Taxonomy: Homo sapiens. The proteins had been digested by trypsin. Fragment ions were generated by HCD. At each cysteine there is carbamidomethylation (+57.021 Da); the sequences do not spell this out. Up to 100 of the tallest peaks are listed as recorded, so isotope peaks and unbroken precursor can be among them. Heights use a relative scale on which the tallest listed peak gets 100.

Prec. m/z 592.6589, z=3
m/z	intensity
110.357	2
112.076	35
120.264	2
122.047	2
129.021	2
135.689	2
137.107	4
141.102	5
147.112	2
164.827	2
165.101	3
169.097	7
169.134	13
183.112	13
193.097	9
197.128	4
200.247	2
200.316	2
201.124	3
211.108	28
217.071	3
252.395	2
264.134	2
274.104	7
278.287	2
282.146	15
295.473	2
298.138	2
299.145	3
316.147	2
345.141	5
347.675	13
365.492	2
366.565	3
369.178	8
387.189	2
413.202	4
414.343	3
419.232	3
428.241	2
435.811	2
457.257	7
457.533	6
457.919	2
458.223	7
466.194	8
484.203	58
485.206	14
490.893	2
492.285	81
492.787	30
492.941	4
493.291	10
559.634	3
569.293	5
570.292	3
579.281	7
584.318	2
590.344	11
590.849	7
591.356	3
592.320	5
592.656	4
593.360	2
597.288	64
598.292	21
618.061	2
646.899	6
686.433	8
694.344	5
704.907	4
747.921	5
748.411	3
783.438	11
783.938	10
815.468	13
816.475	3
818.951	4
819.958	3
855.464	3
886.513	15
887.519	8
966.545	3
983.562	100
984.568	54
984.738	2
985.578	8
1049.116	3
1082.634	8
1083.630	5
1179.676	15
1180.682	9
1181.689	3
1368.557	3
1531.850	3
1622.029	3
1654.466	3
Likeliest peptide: [Acetyl]-PAASDLPVPAEGVRNIK [0.99]
Modifications: acetylation on the N-terminus; Formula: C78H130N22O25; Precursor mass error: -1.6 ppm; Explained intensity: 84%; From protein: Caldesmon (CALD1, Q05682); Taxon: Homo sapiens; Order not fixed by the main ion series: G12-I16
Peaks accounted for: 147.112 y1; 686.433 y6; 815.468 y7; 886.513 y8; 983.562 y9; 492.285 y9²⁺; 1082.634 y10; 1179.676 y11; 590.344 y11²⁺; 646.899 y12²⁺; 747.921 y14²⁺; 783.438 y15²⁺; 818.951 y16²⁺; 211.108 b2; 282.146 b3; 369.178 b4; 484.203 b5; 597.288 b6; 694.344 b7; 966.545 y9-NH3; 193.097 b2-H2O; 264.134 b3-H2O; 466.194 b5-H2O; 579.281 b6-H2O; 112.076 a1; 183.112 a2; 569.293 a6; 141.102 int(PA-CO); 169.097 int(PA); 169.134 int(PV-CO); 197.128 int(PV); 274.104 int(ASD); 298.138 int(PAE); 345.141 int(AASD); 387.189 int(ASDL); 413.202 int(SDLP); 485.206 b5+i; 492.787 y9²⁺+i; 493.291 y9²⁺+2i; 570.292 a6+i; 590.849 y11²⁺+i; 591.356 y11²⁺+2i; 598.292 b6+i; 783.938 y15²⁺+i; 816.475 y7+i; 887.519 y8+i; 984.568 y9+i; 985.578 y9+2i; 1083.630 y10+i; 1180.682 y11+i; 1181.689 y11+2i